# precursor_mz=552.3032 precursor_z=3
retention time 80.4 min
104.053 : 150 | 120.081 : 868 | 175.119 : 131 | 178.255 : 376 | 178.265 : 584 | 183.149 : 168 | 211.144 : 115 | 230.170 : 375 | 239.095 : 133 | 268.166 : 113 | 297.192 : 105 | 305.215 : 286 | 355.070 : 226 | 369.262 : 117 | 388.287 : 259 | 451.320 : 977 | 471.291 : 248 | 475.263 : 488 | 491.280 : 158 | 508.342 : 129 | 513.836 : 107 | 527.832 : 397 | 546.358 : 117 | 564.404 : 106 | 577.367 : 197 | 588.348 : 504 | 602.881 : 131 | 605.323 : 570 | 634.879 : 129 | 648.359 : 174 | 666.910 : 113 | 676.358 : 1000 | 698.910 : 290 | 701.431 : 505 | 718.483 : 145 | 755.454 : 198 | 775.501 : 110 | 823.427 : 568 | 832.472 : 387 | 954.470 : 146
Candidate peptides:
  [TMTpro]-ADNAFMLLTQAR: 0.99
Mods: a TMTpro tag on the N-terminus
Calculated monoisotopic mass: 1653.8833 Da
Matched intensity: 48%
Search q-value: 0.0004
Interpreted peaks:
mz,ion
104.05,imm M
120.08,imm F
175.12,y_1
305.22,tag ion
475.26,y_4
491.28,b_2
588.35,y_5
605.32,b_3
676.36,b_4
701.43,y_6
823.43,b_5
832.47,y_7
954.47,b_6

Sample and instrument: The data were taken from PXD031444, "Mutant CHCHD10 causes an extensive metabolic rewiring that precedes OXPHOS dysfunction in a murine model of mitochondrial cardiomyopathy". The biological source of the sample is Mus musculus. Conditions of this sample: material: heart. The sample was digested using trypsin. The instrument was Orbitrap Fusion Lumos, and the fragmentation method was HCD.